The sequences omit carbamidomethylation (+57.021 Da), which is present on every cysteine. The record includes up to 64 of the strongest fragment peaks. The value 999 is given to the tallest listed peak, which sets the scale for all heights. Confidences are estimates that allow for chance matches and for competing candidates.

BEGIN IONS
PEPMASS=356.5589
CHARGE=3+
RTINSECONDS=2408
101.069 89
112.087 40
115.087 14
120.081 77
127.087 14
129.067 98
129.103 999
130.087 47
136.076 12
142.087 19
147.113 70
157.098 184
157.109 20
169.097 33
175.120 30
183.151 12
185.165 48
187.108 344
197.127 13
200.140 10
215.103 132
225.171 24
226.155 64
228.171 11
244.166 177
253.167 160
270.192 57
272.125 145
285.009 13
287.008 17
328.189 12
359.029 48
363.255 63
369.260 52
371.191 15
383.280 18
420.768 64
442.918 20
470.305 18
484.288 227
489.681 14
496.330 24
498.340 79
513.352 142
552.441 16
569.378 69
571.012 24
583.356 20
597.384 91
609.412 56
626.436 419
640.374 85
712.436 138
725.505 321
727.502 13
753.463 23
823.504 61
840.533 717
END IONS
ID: AGVDVIRLPK (high)
Modifications: none; Precursor mass error: +4.7 ppm; Intensity explained: 66%; Cleavages seen: 7 of 9; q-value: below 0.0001; Protein match: Citrate lyase subunit beta (citE, A0A0B7GXI8); Measured neutral mass: 1066.655 Da; Order not fixed by the main ion series: A1-G2, R7-L8
Identified fragments: 112.087 (imm R-NH3), 129.067 (b2), 129.103 (y1-H2O), 130.087 (y1-NH3), 147.113 (y1), 200.140 (a3), 226.155 (y2-H2O), 244.166 (y2), 272.125 (internal-GVD), 328.189 (internal-DVI), 363.255 (y6++), 369.260 (internal-VIR), 371.191 (internal-GVDV), 383.280 (internal-IRL), 420.768 (y7++), 470.305 (y8++), 484.288 (internal-DVIR), 496.330 (y4-NH3), 513.352 (y4), 609.412 (y5-NH3), 626.436 (y5), 725.505 (y6), 823.504 (y7-NH3), 840.533 (y7)

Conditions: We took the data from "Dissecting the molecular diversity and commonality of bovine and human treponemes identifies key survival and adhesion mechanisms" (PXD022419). Recorded for this sample: material: cell pellet. Protein cleavage by trypsin. Recorded on Q Exactive.